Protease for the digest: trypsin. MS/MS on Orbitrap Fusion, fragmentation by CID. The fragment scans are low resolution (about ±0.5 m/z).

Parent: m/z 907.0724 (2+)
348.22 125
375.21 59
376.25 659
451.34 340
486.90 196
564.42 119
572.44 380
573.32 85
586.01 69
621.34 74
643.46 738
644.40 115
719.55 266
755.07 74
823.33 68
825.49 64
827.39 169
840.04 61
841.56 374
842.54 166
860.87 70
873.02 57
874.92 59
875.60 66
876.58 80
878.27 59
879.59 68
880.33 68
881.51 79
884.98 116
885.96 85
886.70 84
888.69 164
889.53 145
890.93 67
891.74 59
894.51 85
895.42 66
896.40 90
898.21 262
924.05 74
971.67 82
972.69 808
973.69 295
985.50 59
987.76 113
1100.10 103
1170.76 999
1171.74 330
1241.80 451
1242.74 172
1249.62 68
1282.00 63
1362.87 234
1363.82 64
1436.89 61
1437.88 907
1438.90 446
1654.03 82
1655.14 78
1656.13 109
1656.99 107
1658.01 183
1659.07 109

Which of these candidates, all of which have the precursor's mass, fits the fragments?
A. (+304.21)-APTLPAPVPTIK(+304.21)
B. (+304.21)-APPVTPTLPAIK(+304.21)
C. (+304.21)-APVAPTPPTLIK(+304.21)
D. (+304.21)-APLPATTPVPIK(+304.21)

Choice C ((+304.21)-APVAPTPPTLIK(+304.21)).

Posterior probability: 0.99
Peaks accounted for:
1170.76 y(8)
1437.88 y(11)
972.69 y(6)
643.46 b(4)
376.25 b(1)
1241.80 y(9)
1438.90 y(11) 13C
572.44 b(3)
841.56 b(6)
451.34 y(1)
1171.74 y(8) 13C
973.69 y(6) 13C
719.55 y(11) 2+
898.21 p-H2O 2+
1362.87 b(11)
486.90 y(6) 2+
1242.74 y(9) 13C
842.54 b(6) 13C
348.22 a(1)
564.42 y(2)
644.40 b(4) 13C
573.32 b(3) 13C
621.34 y(9) 2+
586.01 y(8) 2+
1249.62 b(10)
875.60 y(5)
1363.82 b(11) 13C